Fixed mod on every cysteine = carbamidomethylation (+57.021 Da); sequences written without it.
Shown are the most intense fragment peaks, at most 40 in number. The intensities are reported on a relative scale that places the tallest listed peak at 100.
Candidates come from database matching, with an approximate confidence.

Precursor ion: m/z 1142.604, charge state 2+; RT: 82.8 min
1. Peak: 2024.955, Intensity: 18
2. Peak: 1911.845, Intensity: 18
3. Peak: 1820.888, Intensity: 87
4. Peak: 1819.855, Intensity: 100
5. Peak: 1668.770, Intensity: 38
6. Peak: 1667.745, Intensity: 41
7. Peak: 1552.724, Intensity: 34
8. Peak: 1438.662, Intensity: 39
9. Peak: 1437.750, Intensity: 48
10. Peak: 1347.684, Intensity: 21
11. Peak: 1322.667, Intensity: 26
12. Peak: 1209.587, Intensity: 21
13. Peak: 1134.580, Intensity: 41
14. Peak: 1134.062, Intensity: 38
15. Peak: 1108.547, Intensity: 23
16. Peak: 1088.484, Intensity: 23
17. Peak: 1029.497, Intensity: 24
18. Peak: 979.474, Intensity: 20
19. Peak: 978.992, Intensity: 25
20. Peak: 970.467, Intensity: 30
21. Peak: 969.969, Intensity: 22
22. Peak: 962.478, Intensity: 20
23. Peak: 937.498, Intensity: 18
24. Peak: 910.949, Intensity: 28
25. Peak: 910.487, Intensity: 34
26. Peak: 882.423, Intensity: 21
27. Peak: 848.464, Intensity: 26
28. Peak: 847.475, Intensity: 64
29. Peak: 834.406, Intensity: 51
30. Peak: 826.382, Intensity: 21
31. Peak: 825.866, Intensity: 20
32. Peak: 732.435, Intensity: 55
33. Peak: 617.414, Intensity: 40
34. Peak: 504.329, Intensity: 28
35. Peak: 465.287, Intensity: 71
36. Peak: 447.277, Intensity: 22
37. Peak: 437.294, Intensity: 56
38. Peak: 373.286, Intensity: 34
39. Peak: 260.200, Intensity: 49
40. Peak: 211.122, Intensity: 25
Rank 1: IITHPNFNGNTLDN(deam)DIMLIK
Probability correct: 0.99
Other contenders: none found
PTMs: deamidation on N14; Chemical formula: C101H162N26O32S; Theoretical neutral mass: 2283.1569 Da; Cleavages seen: 13 of 19; Order not shown by the fragments: P5-N8, G9-N10, I19-K20
Peaks accounted for: 260.200 y2 | 373.286 y3 | 447.277 b4-18 | 465.287 b4 | 504.329 y4 | 617.414 y5 | 732.435 y6 | 825.866 b15-17^2 | 847.475 y7 | 882.423 b16-17^2 | 937.498 b8 | 962.478 y8 | 969.969 y17-18^2 | 970.467 y17-17^2 | 978.992 y17^2 | 1029.497 y18^2 | 1108.547 b10 | 1134.062 p-17^2 | 1209.587 b11 | 1322.667 b12 | 1347.684 y12 | 1552.724 b14 | 1667.745 b15 | 1819.855 y16 | 2024.955 b18

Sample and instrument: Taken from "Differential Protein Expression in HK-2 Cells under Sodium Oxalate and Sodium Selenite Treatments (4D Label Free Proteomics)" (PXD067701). The material is from Homo sapiens. Human proximal tubular HK-2 cells were exposed to sodium oxalate (with sodium selenite also studied) to investigate oxalate-induced injury and ferroptosis by label-free proteomics. These runs hold untreated HK-2 cells and sodium oxalate-treated cells, three replicates each. Conditions of this sample: strain: HK-2; material: cells. For digestion, trypsin was used. Which instrument and fragmentation? Q Exactive and HCD.